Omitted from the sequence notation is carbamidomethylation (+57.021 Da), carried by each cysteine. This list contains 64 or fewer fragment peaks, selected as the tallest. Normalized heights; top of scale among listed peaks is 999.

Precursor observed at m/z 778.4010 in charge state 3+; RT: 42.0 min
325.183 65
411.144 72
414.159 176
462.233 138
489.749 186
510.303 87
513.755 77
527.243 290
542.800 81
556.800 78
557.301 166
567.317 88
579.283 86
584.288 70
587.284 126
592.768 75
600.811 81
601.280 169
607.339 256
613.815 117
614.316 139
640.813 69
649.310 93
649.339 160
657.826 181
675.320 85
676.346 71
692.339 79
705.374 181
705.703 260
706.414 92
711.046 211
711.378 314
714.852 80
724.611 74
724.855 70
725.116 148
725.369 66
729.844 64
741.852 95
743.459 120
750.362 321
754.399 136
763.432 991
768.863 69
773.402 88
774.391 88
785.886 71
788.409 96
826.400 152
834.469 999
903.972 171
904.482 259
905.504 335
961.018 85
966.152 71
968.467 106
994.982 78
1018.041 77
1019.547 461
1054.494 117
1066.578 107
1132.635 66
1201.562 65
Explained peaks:
607.339	y5
706.414	y6 +V
763.432	y7 +G
834.469	y8 +A
905.504	y9 +A
1019.547	y10 +N
1132.635	y11 +L
754.399	y14^2 +PMF
903.972	y17^2 +GKN
711.046	y20^3 +PNI
414.159	b4
527.243	b5 +I
826.400	b8 +GKN
462.233	b9^2 +P
1054.494	b10 +M
1201.562	b11 +F
601.280	b11^2
657.826	b12^2 +L
714.852	b13^2 +N
750.362	b14^2 +A
785.886	b15^2 +A
994.982	b19^2
592.768	b11-17^2
649.310	b12-17^2
741.852	b14-17^2
325.183	int(PNI)
510.303	int(PNIGK)
711.378	y20^3 13C
Interpretation: SDPNIGKNPMFLNAAGVFDVVK
Probability correct: 99%
PTMs: none
Theoretical neutral mass: 2332.1886 Da
Intensity explained: 62%
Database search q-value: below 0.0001
Measured neutral mass: 2332.181 Da
Residues the ladder does not order: S1-D2, P3-N4, G6-N8, F18-D19, V20-K22

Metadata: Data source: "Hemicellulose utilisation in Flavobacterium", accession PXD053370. Sample origin: Flavobacterium sp. F52. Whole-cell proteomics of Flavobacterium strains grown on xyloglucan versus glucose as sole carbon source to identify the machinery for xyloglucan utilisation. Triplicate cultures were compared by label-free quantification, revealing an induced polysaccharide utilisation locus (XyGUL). Sample details: strain: DSM2064 (UW101); material: whole cells; medium: minimal A medium with glucose. The digestion used trypsin. Measured on Orbitrap Fusion.